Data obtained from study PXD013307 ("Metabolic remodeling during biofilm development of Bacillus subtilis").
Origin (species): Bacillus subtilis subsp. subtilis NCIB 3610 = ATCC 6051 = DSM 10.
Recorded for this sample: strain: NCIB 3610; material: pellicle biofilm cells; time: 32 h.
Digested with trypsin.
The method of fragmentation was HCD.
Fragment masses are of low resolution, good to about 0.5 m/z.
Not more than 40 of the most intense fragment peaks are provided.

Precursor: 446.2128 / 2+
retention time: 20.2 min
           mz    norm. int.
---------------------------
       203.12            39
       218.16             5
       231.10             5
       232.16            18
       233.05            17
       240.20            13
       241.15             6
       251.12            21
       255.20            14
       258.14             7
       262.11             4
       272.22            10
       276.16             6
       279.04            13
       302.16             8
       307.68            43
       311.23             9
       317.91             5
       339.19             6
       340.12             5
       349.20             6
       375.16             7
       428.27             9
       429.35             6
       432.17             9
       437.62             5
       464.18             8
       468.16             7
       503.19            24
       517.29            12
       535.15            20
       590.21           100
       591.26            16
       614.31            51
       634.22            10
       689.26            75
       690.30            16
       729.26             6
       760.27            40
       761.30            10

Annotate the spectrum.
272.22 → y2 +PR
432.17 → y3 +C[+57.0215]
503.19 → y4 +A
590.21 → y5 +S
689.26 → y6 +V
760.27 → y7 +A
203.12 → b2 +MA
302.16 → b3 +V
255.20 → y2-NH3
591.26 → y5 13C
690.30 → y6 13C
761.30 → y7 13C

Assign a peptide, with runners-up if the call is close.
MAVSAC[+57.0215]PR
Confidence in the match: 0.99
Alternatives: none found

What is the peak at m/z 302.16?
Ion b3 is the peak at m/z 302.16: the first 3 residues (MAV), charge 1+.

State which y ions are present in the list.
y2, y3, y4, y5, y6 and y7.